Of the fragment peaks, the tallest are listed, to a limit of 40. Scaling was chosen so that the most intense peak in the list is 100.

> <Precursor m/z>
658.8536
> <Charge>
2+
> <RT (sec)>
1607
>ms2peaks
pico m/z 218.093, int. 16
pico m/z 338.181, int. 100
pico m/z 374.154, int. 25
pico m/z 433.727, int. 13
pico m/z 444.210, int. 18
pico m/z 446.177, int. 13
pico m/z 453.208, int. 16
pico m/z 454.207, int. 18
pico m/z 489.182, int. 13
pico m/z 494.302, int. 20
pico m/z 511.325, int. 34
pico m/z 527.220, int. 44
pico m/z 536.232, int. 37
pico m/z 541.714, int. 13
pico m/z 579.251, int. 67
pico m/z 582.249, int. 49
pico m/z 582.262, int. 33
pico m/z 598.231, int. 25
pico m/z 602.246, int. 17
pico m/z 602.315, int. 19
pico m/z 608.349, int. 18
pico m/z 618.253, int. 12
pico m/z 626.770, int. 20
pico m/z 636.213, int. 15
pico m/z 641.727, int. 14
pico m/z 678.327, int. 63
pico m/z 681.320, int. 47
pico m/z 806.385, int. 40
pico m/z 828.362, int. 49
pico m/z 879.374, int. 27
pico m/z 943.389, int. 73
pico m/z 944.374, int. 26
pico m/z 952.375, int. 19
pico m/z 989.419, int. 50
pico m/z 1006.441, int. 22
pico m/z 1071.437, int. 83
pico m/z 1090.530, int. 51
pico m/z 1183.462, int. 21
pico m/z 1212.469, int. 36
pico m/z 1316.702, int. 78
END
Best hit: ILGNIQVGQC(cam)SK, very likely
Modified residues: carbamidomethylation on C10
Calculated mass: 1315.6918 Da
Precursor error: +0.6 ppm
Explained intensity: 27%
Backbone bonds with an ion: 5 of 11
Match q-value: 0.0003
Source protein: Serine acetyltransferase (cysE, Q57CN1)
Protein's organism: Brucella abortus
Residues the ladder does not order: G3-I5, G8-K12
Annotated peaks:
b5-NH3: 494.30
b5: 511.33
y5: 579.25
y11²⁺: 602.32
y6: 678.33
y7: 806.39
y10: 1090.53
precursor: 1316.70
Apparently also in the isolation window: NMQDM(ox)VEDYR (2+, m/z 658.77): y2 338.18, y3 453.21, y4 582.25, b5 636.21, y5 681.32, y6 828.36, y7 943.39, y8 1071.44

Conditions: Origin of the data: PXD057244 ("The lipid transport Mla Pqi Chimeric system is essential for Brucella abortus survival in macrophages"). The analysed material came from Brucella abortus. Recorded for this sample: material: cell lysate; extract: Strep-tag affinity pull-down of MpcA (MagStrep XT beads). Peptides were produced with trypsin as the protease. Spectrometer: timsTOF Pro.